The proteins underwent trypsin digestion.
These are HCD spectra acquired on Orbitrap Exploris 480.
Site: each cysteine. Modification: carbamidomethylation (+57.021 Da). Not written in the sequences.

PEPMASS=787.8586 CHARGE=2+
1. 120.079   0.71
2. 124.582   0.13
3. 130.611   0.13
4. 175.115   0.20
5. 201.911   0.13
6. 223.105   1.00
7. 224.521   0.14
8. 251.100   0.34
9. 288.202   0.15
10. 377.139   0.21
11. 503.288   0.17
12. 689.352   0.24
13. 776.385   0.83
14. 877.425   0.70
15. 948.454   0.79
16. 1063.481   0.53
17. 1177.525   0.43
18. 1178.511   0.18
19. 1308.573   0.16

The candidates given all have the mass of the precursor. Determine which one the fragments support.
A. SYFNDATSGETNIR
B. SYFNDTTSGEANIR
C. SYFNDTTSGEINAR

A: SYFNDATSGETNIR. Number of matched b and y ions: 9 for A, 5 for B and 4 for C.

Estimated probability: 0.99
Labelled peaks: {"120.079": "F immonium", "175.115": "y1", "223.105": "a2", "251.100": "b2", "288.202": "y2", "377.139": "int(FND)", "503.288": "y4", "689.352": "y6", "776.385": "y7", "877.425": "y8", "948.454": "y9", "1063.481": "y10", "1177.525": "y11"}